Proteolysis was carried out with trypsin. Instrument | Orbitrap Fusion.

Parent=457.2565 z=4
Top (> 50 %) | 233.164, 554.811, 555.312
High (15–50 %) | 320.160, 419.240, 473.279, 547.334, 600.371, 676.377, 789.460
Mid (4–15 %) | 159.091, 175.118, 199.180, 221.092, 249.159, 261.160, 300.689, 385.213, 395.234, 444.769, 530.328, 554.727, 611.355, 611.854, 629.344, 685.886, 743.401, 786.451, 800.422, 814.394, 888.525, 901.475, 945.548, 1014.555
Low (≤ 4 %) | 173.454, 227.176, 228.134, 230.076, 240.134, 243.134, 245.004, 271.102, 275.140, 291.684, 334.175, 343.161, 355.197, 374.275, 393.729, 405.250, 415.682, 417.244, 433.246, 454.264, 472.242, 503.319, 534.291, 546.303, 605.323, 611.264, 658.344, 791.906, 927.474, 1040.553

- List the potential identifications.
  1. LLNDLDKLDWPEKVK	0.99

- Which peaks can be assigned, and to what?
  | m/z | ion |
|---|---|
| 159.091 | Imm-W |
| 199.180 | a_2 |
| 227.176 | b_2 |
| 291.684 | y_5-18^2 |
| 300.689 | y_5^2 |
| 374.275 | y_3 |
| 385.213 | y_6-17^2 |
| 393.729 | y_6^2 |
| 454.264 | b_8-18^2 |
| 503.319 | y_4 |
| 600.371 | y_5 |
| 629.344 | y_10^2 |
| 685.886 | y_11^2 |
| 743.401 | y_12^2 |
| 786.451 | y_6 |
| 791.906 | y_13-17^2 |
| 800.422 | y_13^2 |
| 901.475 | y_7 |
| 1014.555 | y_8 |
| 1040.553 | b_9 |
Apparently also in the isolation window: FIYGVLEKPFR (3+, m/z 456.93): y_1 175.118, b_2 261.160, y_3 419.240, y_4 547.334, y_5 676.377, y_6 789.460, y_7 888.525, y_8 945.548